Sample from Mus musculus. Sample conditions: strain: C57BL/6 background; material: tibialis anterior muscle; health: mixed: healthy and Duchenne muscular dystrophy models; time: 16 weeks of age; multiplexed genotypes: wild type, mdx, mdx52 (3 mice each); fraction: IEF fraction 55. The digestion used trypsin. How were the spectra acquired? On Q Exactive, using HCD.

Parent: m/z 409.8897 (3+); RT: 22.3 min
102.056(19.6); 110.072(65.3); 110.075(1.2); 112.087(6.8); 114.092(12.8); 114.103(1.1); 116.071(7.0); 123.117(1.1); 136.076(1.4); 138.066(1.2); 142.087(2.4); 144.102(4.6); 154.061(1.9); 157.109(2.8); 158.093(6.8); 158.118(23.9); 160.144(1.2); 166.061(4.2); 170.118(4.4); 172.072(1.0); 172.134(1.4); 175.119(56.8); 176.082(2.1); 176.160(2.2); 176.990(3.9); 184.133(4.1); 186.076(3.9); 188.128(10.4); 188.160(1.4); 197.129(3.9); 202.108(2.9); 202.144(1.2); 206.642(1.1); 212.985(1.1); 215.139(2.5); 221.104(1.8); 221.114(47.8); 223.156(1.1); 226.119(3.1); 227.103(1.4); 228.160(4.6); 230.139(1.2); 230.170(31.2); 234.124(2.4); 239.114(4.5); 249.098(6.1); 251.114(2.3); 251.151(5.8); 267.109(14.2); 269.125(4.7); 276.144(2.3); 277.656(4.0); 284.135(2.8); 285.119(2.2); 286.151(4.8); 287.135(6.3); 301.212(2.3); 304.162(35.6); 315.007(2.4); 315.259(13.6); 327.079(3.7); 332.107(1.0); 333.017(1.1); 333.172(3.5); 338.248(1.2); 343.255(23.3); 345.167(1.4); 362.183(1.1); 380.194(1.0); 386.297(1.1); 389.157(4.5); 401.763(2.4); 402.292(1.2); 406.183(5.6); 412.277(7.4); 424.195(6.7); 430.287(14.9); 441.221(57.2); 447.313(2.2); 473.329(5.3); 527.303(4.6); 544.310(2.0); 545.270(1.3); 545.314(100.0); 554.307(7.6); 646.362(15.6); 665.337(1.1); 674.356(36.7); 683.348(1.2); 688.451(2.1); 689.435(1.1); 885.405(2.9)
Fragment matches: 175.119 y1, 304.162 y2, 441.221 y3, 221.114 y3++, 554.307 y4, 277.656 y4++, 683.348 y5, 885.405 y7, 343.255 b1, 430.287 b2, 545.314 b3, 674.356 b4, 157.109 y1-H2O, 158.093 y1-NH3, 286.151 y2-H2O, 287.135 y2-NH3, 424.195 y3-NH3, 665.337 y5-H2O, 333.172 y5-H2O++, 412.277 b2-H2O, 527.303 b3-H2O, 315.259 a1, 402.292 a2, 646.362 a4, 223.156 IH-CO internal, 239.114 HE-CO internal, 249.098 HE-H2O internal, 251.151 IH internal, 267.109 HE internal, 332.107 SDE internal, 362.183 EIH-H2O internal, 380.194 EIH internal, 102.056 immonium E, 110.072 immonium H, 112.087 immonium R-NH3, 230.170 intact tag
Best match: [TMT6plex]-ISDEIHER
Confidence in the match: 0.99
PTMs: a TMT 6/10/11-plex tag on the N-terminus | Monoisotopic mass: 1226.6458 Da | Error: +1.2 ppm | Matched intensity: 78% | Backbone bonds with an ion: 7 of 7 | Order not fixed by the main ion series: none